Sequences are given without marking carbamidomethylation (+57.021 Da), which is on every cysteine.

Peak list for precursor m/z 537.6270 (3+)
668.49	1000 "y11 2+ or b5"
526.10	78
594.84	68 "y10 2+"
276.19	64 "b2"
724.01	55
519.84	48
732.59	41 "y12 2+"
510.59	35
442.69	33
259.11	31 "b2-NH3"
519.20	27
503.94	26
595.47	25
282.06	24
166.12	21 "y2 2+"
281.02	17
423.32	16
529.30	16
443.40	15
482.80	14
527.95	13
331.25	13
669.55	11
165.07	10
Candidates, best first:
#1 FQFMNSALLLDRR [99%]
Calculated monoisotopic mass: 1609.8399 Da | Error: +12.0 ppm | Explained intensity: 72% | Bonds covered: 4 of 12 | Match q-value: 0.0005 | Protein's organism: Oryza sativa | Stretches of unproven order: M4-D11

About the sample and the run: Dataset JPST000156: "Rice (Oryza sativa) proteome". This sample is of Oryza sativa origin. Tryptic digests of cultured rice cell proteins, optionally fractionated by SCX or IEF; nanoLC-MS/MS on an LTQ Orbitrap hybrid ion trap-orbitrap. Recorded for this sample: material: undifferentiated cultured cells; extract: tryptic digest; fraction: IEF fraction 5. Peptides were produced with trypsin as the protease. Mass spectrometer used: LTQ Orbitrap. Fragment masses are of low resolution, good to about 0.5 m/z.